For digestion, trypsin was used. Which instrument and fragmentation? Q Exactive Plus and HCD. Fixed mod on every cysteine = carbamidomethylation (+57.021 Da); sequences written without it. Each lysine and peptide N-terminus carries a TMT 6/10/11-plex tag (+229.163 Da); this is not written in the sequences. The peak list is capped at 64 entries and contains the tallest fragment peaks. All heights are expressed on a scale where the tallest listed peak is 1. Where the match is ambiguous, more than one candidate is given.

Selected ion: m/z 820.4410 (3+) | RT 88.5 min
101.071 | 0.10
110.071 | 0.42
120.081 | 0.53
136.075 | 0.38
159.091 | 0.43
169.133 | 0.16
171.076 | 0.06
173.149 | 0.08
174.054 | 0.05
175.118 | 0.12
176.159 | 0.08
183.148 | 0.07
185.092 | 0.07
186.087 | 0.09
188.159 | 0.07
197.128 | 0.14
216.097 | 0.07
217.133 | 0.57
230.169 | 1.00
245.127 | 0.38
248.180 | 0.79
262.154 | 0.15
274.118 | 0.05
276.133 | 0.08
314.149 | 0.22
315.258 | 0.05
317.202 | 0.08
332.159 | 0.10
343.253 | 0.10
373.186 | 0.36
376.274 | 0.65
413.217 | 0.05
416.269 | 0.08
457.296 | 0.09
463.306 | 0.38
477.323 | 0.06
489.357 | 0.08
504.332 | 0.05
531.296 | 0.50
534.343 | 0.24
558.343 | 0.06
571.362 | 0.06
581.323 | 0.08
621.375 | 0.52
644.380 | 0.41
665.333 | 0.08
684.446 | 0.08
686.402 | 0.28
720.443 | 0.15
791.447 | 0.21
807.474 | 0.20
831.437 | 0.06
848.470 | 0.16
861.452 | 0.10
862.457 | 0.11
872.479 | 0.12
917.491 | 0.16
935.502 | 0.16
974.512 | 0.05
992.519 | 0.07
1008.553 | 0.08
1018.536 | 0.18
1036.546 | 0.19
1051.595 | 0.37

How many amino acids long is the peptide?
19 residues.

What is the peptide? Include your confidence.
  SVDIFGSTPFQPFSVSASK (secure, 99%)

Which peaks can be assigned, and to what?
101.071 [immonium Q]; 120.081 [immonium F]; 217.133 [int PF-CO]; 230.169 [cleaved tag]; 245.127 [int PF]; 276.133 [int FQ]; 314.149 [int PFS-H2O]; 317.202 [b1+]; 332.159 [int PFS]; 373.186 [int PFQ]; 376.274 [y1+]; 416.269 [b2+]; 463.306 [y2+]; 531.296 [b3+]; 534.343 [y3+]; 581.323 [y9-H2O++]; 621.375 [y4+]; 644.380 [b4+]; 720.443 [y5+]; 791.447 [b5+]; 807.474 [y6+]; 848.470 [b6+]; 917.491 [b7-H2O+]; 935.502 [b7+]; 1008.553 [a8+]; 1018.536 [b8-H2O+]; 1036.546 [b8+]; 1051.595 [y8+]

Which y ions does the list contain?
y1, y2, y3, y4, y5, y6 and y8.

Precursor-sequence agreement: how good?
Error in ppm: -5.6 (calculated m/z 820.4456).

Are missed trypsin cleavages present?
Missed sites: 0.